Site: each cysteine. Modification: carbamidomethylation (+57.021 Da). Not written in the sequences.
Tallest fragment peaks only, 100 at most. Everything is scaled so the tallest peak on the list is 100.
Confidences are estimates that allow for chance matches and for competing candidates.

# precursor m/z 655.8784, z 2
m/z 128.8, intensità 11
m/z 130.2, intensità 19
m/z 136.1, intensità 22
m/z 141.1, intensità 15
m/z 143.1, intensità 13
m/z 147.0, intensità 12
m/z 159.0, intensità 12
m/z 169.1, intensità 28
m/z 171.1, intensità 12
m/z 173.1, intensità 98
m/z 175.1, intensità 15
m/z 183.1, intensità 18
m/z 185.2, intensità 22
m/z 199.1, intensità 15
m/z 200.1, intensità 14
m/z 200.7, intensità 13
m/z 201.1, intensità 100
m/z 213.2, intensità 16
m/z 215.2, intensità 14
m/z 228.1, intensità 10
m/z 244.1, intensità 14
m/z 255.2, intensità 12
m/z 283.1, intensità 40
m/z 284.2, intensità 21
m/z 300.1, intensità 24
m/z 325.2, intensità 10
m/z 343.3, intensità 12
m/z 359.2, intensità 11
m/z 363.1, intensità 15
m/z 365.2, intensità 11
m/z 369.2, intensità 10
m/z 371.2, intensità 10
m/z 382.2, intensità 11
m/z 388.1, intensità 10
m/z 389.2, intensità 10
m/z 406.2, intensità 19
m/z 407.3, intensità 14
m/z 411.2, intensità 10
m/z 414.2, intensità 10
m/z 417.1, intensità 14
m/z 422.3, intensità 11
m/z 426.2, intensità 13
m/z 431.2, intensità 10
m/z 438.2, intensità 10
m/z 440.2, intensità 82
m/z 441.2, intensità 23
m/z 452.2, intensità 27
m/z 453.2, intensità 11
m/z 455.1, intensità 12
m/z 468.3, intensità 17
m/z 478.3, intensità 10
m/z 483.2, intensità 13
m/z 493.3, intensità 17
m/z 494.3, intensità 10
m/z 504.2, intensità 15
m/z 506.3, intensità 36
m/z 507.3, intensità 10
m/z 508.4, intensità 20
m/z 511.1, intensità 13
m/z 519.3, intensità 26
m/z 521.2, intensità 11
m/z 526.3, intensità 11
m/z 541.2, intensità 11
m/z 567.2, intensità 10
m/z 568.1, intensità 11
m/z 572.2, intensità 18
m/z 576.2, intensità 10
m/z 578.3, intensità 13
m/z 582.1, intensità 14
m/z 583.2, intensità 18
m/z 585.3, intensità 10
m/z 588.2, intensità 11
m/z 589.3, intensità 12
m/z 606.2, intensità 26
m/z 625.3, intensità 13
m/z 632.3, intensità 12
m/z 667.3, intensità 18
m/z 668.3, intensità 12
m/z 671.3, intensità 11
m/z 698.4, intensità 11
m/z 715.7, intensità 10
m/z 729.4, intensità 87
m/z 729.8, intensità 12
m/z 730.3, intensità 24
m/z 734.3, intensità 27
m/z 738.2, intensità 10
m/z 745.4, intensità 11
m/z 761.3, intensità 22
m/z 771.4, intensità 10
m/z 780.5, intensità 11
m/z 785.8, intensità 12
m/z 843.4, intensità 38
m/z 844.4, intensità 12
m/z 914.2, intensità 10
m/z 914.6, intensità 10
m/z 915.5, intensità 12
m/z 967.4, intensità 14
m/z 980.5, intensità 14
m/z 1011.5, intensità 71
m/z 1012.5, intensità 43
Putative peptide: TVVPANPLIQMK
How sure: 99%
Mods: none; Elemental formula: C59H103N15O16S; Calculated mass: 1309.7428 Da; Explained intensity: 37%; Bonds covered: 8 of 11; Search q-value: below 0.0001; Protein match: Geranylgeranyl reductase (Tery_1823, Q114J4); Position in protein: 378-389; Organism: Trichodesmium erythraeum; Measured neutral mass: 1309.742 Da; Residues whose order the peaks leave open: T1-V2, Q10-K12
Labelled peaks: a(2) = 173.1 | b(2)-H2O = 183.1 | b(2) = 201.1 | b(3) = 300.1 | a(4) = 369.2 | y(3) = 406.2 | a(5) = 440.2 | b(5) = 468.3 | y(9)^2+ = 506.3 | y(4) = 519.3 | y(5) = 632.3 | y(6) = 729.4 | y(7) = 843.4 | y(7) M+1 = 844.4 | y(8) = 914.6 | y(9) = 1011.5 | y(9) M+1 = 1012.5

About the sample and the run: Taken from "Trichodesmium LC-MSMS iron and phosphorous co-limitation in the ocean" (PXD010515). Biological source: Trichodesmium erythraeum IMS101. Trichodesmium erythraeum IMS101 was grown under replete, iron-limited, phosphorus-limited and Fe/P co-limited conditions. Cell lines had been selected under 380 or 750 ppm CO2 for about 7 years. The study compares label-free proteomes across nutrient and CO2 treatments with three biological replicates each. Sample conditions: strain: IMS101. The protein sample was treated with trypsin for digestion. What were the spectra measured on? Orbitrap Fusion. Fragment m/z values are accurate only to about 0.5.